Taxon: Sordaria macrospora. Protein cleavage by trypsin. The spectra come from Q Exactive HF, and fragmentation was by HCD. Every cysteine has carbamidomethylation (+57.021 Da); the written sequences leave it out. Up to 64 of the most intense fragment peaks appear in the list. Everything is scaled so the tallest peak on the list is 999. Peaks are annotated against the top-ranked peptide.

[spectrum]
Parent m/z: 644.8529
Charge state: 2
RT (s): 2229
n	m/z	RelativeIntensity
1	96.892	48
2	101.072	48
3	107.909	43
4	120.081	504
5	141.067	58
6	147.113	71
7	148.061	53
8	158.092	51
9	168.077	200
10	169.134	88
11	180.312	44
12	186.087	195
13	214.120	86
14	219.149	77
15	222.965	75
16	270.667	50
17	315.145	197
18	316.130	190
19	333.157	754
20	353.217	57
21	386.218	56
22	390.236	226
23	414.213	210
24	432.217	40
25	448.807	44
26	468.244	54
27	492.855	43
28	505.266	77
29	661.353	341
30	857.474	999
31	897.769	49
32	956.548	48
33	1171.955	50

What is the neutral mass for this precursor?
1287.691 Da [(m/z − 1.00728) × 2].

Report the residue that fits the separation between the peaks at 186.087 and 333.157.
The residue mass of phenylalanine (F) is 147.068, which matches the gap of 147.070.

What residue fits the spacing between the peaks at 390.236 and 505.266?
The gap amounts to 115.030; the matching residue is aspartate (D) at residue mass 115.027.

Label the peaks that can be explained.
{"147.113": "y1", "390.236": "y4", "505.266": "y5", "661.353": "y7", "857.474": "y9", "956.548": "y10", "186.087": "b2", "333.157": "b3", "168.077": "b2-H2O", "315.145": "b3-H2O", "316.130": "b3-NH3", "414.213": "b4-H2O", "101.072": "a1", "158.092": "a2", "353.217": "internal-VPVG", "468.244": "internal-PVGVD", "120.081": "imm(F)"}

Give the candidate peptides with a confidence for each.
QGFVPVGVDGSVK - 99%

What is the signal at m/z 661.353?
m/z 661.353 is y7: the last 7 residues (GVDGSVK), charge 1+.

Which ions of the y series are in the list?
y1, y4, y5, y7, y9 and y10.

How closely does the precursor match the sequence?
Theoretical m/z 644.8484; mass error +6.9 ppm.